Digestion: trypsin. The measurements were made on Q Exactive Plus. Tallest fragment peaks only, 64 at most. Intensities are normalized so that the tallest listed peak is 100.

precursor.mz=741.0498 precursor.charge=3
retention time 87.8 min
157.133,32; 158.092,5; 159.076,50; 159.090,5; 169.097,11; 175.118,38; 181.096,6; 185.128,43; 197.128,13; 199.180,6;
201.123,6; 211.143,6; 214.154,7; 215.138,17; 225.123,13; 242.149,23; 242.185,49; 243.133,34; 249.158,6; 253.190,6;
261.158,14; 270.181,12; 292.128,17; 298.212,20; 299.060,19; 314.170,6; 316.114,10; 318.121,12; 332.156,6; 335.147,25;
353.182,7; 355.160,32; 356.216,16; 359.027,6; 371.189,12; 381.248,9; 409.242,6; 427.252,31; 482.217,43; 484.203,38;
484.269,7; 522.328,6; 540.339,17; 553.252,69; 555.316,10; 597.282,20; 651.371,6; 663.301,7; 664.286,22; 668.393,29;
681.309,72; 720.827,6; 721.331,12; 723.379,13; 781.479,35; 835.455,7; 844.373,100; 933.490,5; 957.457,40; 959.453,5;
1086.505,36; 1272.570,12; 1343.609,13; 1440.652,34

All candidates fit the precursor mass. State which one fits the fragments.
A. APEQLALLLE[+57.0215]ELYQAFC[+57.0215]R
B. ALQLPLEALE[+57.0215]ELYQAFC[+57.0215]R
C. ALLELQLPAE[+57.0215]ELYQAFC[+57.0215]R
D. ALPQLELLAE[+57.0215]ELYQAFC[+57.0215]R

(C)
How many b and y ions does each candidate match? 10 for A, 10 for B, 18 for C and 11 for D.

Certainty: strong
Marked peaks: 844.37 y6 | 681.31 y5 | 553.25 y4 | 482.22 y3 | 185.13 b2 | 957.46 y7 | 175.12 y1 | 484.20 int(PAE[+57.0215]E) | 1086.51 y8 | 781.48 b7 | 1440.65 y11 | 243.13 int(LE) | 355.16 int(PAE[+57.0215]) | 157.13 a2 | 427.25 b4 | 668.39 b6 | 335.15 y2 | 242.15 int(LQ) | 664.29 y5-NH3 | 597.28 int(PAE[+57.0215]EL) | 298.21 b3 | 215.14 int(LE-CO) | 540.34 b5 | 292.13 int(YQ) | 356.22 int(LLE) | 225.12 int(LE-H2O) | 1343.61 y10 | 1272.57 y9 | 318.12 y2-NH3 | 371.19 int(ELQ) | 169.10 int(PA) | 316.11 int(E[+57.0215]E) | 663.30 y10-H2O 2+ | 353.18 int(ELQ-H2O) | 214.15 int(LQ-CO) | 409.24 b4-H2O | 651.37 b6-NH3 | 720.83 y11 2+ | 211.14 int(LP) | 522.33 b5-H2O | 158.09 y1-NH3